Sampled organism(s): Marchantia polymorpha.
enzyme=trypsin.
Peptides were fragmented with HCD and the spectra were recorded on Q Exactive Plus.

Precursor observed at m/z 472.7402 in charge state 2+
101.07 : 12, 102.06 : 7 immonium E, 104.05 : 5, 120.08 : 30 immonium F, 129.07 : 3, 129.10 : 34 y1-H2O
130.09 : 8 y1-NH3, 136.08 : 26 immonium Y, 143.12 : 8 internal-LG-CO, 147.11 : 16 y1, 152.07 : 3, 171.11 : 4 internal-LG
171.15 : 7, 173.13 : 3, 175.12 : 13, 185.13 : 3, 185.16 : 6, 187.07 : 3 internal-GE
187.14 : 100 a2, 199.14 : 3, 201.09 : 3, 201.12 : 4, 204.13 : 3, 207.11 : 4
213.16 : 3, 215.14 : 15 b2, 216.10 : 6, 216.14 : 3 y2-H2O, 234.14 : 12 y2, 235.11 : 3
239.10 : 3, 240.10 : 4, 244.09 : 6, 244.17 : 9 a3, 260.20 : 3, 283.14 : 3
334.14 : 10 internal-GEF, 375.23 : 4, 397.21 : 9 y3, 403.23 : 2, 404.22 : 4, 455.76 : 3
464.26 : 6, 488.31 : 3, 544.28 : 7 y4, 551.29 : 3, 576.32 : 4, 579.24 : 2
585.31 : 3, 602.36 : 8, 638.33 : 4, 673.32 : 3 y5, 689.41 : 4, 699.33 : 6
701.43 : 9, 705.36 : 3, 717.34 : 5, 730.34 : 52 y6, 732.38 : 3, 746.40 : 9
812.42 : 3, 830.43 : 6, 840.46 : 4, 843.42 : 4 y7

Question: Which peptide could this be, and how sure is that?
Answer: TLGEFYSK
ID confidence: 99%